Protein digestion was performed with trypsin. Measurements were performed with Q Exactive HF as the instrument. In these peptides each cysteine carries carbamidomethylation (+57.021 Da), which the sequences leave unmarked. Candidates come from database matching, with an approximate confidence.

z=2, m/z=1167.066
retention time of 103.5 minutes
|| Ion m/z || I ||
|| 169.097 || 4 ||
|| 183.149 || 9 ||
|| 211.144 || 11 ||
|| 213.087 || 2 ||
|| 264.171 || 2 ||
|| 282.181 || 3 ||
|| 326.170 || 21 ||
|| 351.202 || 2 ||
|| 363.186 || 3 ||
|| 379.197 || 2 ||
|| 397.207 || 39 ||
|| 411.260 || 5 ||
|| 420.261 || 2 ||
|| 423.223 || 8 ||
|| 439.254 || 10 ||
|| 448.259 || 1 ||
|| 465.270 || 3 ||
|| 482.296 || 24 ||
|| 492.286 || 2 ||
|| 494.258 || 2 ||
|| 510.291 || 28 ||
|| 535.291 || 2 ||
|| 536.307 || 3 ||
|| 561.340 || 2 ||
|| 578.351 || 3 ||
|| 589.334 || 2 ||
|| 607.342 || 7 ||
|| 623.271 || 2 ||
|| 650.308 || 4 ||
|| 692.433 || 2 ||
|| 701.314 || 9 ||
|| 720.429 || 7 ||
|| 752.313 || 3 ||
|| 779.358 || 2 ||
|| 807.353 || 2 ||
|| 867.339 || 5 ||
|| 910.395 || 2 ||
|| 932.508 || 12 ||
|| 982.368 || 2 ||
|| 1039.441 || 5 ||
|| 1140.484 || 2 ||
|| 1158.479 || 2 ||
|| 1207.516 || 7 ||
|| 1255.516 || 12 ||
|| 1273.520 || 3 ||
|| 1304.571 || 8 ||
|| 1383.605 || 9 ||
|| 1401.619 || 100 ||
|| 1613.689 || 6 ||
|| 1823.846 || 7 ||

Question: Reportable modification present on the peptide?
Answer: Nope.

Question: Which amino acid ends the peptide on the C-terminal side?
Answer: That is lysine (K).

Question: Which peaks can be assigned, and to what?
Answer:
m/z 363.186: y(3)
m/z 623.271: y(5)
m/z 752.313: y(6)
m/z 867.339: y(7)
m/z 982.368: y(8)
m/z 1207.516: y(10)
m/z 1304.571: y(11)
m/z 1401.619: y(12)
m/z 701.314: y(12)²⁺
m/z 1613.689: y(14)
m/z 807.353: y(14)²⁺
m/z 1823.846: y(16)
m/z 169.097: b(2)
m/z 282.181: b(3)
m/z 397.207: b(4)
m/z 510.291: b(5)
m/z 607.342: b(6)
m/z 720.429: b(7)
m/z 932.508: b(9)
m/z 1383.605: y(12)-H2O
m/z 264.171: b(3)-H2O
m/z 379.197: b(4)-H2O
m/z 492.286: b(5)-H2O
m/z 589.334: b(6)-H2O
m/z 482.296: a(5)
m/z 692.433: a(7)
m/z 183.149: internal PL-CO
m/z 211.144: internal PL
m/z 213.087: internal PD
m/z 326.170: internal PLD
m/z 420.261: internal PPPK
m/z 423.223: internal PIPD
m/z 439.254: internal PLDI
m/z 535.291: internal PPPKD
m/z 536.307: internal PLDIP

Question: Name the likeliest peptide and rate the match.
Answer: APLDIPIPDPPPKDDEMETDK
Probability: 99%
Could also be: none close

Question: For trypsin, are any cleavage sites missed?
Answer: Number missed: 1, directly after K13.

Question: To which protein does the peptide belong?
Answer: Proteasome activator complex subunit 2 (PSME2, Q9UL46), residues 62 to 82.

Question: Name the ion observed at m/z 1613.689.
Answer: m/z 1613.689 is due to y(14), that is, the last 14 residues (PDPPPKDDEMETDK), charge 1+.

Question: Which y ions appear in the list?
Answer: y3, y5, y6, y7, y8, y10, y11, y12, y14 and y16.